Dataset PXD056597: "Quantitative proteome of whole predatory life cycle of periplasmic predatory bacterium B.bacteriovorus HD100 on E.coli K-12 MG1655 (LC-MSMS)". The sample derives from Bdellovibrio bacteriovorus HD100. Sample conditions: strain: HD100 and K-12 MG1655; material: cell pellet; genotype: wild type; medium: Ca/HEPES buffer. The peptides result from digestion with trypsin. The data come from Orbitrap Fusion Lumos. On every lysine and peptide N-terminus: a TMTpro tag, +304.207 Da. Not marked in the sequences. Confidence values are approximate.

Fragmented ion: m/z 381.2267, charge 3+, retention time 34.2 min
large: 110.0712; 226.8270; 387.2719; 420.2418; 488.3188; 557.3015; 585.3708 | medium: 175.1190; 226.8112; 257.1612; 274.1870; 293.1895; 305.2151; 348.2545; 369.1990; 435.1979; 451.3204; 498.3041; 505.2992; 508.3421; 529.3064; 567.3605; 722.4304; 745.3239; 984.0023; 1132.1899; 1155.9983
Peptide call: DHPTLVR (confident, 99%)
PTMs: only the fixed ones | Elemental formula: C44[13C]7H85N13[15N]2O14 | Theoretical neutral mass: 1140.6576 Da | Explained intensity: 69% | Cleavages seen: 6 of 6 | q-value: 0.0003 | Protein match: 3,4-dihydroxy-2-butanone 4-phosphate synthase (ribA, Q6MIV8) | Taxon: Bdellovibrio bacteriovorus | Precursor neutral mass: 1140.658 Da
Interpreted peaks:
110.0712 imm(H)
175.1190 y1
257.1612 y2-NH3
274.1870 y2
293.1895 y5 2+
305.2151 intact tag
369.1990 b4-H2O 2+
387.2719 y3
420.2418 b1
488.3188 y4
529.3064 a2
557.3015 b2
567.3605 y5-H2O
585.3708 y5
722.4304 y6